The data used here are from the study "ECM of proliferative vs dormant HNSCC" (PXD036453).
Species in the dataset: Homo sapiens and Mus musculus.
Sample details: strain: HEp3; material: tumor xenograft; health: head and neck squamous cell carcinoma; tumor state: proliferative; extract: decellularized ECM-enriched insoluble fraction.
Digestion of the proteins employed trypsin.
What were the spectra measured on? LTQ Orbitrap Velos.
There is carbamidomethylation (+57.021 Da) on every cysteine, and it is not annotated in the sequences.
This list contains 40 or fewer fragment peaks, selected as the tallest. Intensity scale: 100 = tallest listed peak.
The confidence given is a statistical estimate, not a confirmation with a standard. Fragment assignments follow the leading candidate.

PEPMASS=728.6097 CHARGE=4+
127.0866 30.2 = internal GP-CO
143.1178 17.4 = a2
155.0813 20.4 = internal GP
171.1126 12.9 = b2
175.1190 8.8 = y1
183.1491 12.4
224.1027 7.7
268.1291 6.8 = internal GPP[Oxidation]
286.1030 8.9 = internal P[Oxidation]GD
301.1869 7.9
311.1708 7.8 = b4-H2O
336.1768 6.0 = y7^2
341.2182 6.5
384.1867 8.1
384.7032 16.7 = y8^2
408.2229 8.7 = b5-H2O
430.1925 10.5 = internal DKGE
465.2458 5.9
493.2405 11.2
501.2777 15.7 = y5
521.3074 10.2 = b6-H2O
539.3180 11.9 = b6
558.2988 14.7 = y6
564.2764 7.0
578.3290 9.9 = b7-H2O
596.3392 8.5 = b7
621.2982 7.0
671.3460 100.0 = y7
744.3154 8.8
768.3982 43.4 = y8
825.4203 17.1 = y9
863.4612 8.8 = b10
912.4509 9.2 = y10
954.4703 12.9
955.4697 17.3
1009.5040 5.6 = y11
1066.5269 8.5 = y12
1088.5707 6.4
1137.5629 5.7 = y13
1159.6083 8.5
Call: GLTGPIGPP[Oxidation]GP[Oxidation]AGAP[Oxidation]GDKGEAGPSGPP[Oxidation]GPTGAR (very low) or GLTGPIGP[Oxidation]P[Oxidation]GPAGAP[Oxidation]GDKGEAGPSGPP[Oxidation]GPTGAR (very low)
The doubt is over which residue is modified.